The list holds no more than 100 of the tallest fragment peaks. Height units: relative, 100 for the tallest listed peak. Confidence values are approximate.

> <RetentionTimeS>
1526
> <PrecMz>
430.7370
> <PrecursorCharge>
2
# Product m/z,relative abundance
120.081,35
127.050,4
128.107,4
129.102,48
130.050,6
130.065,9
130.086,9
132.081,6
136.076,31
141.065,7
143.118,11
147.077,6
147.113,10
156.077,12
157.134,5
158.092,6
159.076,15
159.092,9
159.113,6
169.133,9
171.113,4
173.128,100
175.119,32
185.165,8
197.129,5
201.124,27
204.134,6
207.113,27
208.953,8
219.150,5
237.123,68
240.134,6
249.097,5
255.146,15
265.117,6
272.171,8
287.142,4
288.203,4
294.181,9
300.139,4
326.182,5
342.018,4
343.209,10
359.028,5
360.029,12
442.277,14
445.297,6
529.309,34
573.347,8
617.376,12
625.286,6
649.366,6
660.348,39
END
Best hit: SLMSVAPR
Assignment confidence: secure
Not ruled out: nothing close
Elemental formula: C36H65N11O11S; Theoretical neutral mass: 859.4586 Da; Explained intensity: 38%; Backbone bonds with an ion: 6 of 7; Source protein: 4-aminobutyrate aminotransferase, mitochondrial (Abat, P61922); Protein positions: 146-153; Order taken from the database: S1-L2
Fragment matches: y1 175.119, y2 272.171, y3 343.209, y4 442.277, y5 529.309, y6 660.348, b2 201.124, y1-NH3 158.092, y2-NH3 255.146, y3-NH3 326.182, a2 173.128

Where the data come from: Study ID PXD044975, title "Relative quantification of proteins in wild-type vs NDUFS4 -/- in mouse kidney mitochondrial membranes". Sample organism: Mus musculus. Sample details: material: kidney mitochondrial membranes; genotype: wild type; health: healthy; time: age 4-5 weeks. Cleaved with trypsin. Instrument: Q Exactive HF (fragmentation by HCD).